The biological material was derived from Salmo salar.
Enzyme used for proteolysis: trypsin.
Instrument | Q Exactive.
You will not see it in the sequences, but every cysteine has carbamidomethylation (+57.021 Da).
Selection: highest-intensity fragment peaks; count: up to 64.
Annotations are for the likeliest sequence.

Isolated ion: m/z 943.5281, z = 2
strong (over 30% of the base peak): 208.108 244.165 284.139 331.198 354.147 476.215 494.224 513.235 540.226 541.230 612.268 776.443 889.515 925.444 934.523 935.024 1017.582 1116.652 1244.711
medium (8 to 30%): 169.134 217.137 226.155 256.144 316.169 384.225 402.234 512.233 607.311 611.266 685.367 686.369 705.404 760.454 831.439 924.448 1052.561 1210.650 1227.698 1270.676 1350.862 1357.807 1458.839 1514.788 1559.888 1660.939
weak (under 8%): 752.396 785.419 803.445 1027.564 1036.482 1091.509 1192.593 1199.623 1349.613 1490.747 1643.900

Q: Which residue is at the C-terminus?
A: R (arginine).

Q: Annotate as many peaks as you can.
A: 935.024: precursor-NH3^2; 934.523: precursor-H2O^2; 1116.652: y10; 1017.582: y9; 1244.711: y11; 776.443: y7; 208.108: b2-H2O; 512.233: b5-NH3; 1660.939: y15; 1357.807: y12; 384.225: int. QLAA; 705.404: y6; 1458.839: y13; 1227.698: y11-NH3; 1559.888: y14; 752.396: b7-H2O; 1643.900: y15-NH3

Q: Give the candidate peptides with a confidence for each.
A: QPTTTLQVQLAAIQAFR 0.99

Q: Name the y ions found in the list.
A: y6, y7, y9, y10, y11, y12, y13, y14 and y15.

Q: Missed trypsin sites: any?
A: Zero missed sites.